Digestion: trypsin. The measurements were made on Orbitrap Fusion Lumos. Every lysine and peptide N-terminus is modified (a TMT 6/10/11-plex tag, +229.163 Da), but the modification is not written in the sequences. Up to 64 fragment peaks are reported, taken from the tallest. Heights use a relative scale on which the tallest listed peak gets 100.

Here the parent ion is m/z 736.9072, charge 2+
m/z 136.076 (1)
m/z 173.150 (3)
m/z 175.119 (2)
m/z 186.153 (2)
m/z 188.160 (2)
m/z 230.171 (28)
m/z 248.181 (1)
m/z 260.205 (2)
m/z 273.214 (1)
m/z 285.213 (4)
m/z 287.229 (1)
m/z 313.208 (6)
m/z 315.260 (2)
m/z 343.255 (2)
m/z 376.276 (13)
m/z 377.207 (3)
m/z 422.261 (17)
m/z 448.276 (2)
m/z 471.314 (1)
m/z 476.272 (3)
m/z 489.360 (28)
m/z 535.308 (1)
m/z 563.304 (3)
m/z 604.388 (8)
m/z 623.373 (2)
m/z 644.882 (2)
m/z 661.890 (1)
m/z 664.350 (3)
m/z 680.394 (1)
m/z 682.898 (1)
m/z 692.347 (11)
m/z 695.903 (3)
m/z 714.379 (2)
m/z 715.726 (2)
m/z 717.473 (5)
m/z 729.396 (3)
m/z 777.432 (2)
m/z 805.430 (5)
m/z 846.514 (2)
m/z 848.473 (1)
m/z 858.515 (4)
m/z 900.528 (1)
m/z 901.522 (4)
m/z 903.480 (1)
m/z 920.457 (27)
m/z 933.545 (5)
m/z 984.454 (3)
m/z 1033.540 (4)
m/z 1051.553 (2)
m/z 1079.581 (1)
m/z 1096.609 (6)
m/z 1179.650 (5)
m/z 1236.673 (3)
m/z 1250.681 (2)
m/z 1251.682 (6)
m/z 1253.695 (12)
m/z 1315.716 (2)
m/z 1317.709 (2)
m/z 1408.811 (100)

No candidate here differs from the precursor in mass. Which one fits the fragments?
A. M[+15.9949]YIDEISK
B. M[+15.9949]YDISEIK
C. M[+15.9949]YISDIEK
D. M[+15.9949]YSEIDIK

D. The number of matched b and y ions is 4 for A, 6 for B, 4 for C and 9 for D.

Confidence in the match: very high
Matched peaks: 376.276 y_1+, 489.360 y_2+, 604.388 y_3+, 717.473 y_4+, 846.514 y_5+, 933.545 y_6+, 1096.609 y_7+, 377.207 b_1+, 984.454 b_6+, 1079.581 y_7-NH3+, 476.272 b_2-CH4SO+, 563.304 b_3-CH4SO+, 692.347 b_4-CH4SO+, 805.430 b_5-CH4SO+, 920.457 b_6-CH4SO+, 1033.540 b_7-CH4SO+, 136.076 immonium Y, 230.171 cleaved tag